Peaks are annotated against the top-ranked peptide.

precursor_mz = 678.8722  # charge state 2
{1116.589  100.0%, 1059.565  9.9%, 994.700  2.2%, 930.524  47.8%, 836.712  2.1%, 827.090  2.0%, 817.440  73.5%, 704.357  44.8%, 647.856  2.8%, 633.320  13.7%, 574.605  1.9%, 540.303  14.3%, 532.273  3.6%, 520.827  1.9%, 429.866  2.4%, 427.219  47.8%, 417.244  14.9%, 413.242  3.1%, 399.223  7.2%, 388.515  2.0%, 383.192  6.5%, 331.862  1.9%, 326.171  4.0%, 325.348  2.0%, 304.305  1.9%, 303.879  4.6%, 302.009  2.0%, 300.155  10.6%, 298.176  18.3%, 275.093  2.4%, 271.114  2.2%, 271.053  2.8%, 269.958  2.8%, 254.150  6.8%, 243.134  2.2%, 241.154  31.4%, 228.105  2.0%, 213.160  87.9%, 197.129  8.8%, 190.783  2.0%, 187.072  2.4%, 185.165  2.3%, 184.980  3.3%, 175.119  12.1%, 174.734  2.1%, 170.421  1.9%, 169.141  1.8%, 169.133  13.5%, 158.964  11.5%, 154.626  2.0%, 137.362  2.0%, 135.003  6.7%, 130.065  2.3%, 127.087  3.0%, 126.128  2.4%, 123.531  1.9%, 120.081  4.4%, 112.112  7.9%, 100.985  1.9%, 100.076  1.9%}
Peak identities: 100.076 [a1+]; 175.119 [y1+]; 187.072 [internal-GE]; 213.160 [a2+]; 241.154 [b2+]; 243.134 [internal-EI]; 298.176 [b3+]; 300.155 [internal-LGE]; 399.223 [a4+]; 413.242 [internal-LGEI]; 417.244 [y3+]; 427.219 [b4+]; 532.273 [y4+]; 540.303 [b5+]; 633.320 [y5+]; 704.357 [y6+]; 817.440 [y7+]; 930.524 [y8+]; 1059.565 [y9+]; 1116.589 [y10+]
Candidate sequences:
  [Delta:H(2)C(2)]-TLGEIIATDLER - 90%
Modified residues: an acetaldehyde adduct on the N-terminus; Calculated monoisotopic mass: 1355.7296 Da; Precursor error: +0.1 ppm; Explained intensity: 80%; Bonds covered: 9 of 11; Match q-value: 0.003; Source protein: Peptide/opine/nickel ABC uptake transporter, substrate-binding protein (NCAV_0776, A0A2K5AQR5); Location: 219-230; Species: Candidatus Nitrosocaldus; Precursor neutral mass: 1355.730 Da

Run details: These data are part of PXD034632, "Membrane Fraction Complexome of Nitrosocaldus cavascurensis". organism=Candidatus Nitrosocaldus cavascurensis. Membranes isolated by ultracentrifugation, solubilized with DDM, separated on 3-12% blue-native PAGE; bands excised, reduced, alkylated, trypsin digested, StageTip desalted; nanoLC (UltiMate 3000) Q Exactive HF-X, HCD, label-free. Experimental condition: material: cell membrane fraction; medium: freshwater medium with 1 mM ammonium chloride and 1 mM pyruvate; setting: bioreactor batch culture at 68 °C, pH 7.0; extract: n-dodecyl-beta-D-maltoside solubilized membrane proteins, blue-native PAGE gel bands. Protease: trypsin. Note that fragments of known charge are reported as if singly charged.